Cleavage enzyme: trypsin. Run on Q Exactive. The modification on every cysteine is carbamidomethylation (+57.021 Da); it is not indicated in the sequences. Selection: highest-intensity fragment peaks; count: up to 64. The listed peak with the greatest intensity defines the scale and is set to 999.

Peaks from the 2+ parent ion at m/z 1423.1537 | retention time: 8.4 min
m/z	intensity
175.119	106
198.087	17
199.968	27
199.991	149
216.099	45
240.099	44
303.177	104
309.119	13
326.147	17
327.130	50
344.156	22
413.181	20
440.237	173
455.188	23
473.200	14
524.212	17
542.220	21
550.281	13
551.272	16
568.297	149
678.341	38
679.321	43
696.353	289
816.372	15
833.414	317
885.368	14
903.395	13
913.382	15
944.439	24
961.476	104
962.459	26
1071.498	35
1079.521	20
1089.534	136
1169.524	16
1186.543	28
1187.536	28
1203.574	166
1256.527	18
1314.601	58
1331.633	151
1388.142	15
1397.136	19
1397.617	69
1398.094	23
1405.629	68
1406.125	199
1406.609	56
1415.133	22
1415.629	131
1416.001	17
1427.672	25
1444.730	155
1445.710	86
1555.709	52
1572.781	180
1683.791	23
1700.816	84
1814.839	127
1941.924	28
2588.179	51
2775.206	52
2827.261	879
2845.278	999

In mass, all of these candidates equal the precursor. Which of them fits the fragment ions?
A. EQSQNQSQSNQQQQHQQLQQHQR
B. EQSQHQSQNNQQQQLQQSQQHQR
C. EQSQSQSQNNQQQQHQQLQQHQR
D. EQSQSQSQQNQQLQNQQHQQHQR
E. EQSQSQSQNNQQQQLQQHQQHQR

Choice D (EQSQSQSQQNQQLQNQQHQQHQR).

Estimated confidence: 0.99
Fragment matches: y1 at 175.119, y2 at 303.177, y3 at 440.237, y4 at 568.297, y5 at 696.353, y6 at 833.414, y7 at 961.476, y8 at 1089.534, y9 at 1203.574, y10 at 1331.633, y11 at 1444.730, y12 at 1572.781, y13 at 1700.816, y17 2+ at 1079.521, y21 at 2588.179, b4 at 473.200, b8 at 903.395, y4-NH3 at 551.272, y5-NH3 at 679.321, y7-NH3 at 944.439, y9-NH3 at 1186.543, y10-NH3 at 1314.601, y13-NH3 at 1683.791, b2-H2O at 240.099, b3-H2O at 327.130, b4-H2O at 455.188, b5-H2O at 542.220, b8-H2O at 885.368, b11-NH3 at 1256.527, internal QS-H2O at 198.087, internal QS at 216.099, internal QSQ-H2O at 326.147, internal QSQ at 344.156, y9-NH3 isotope at 1187.536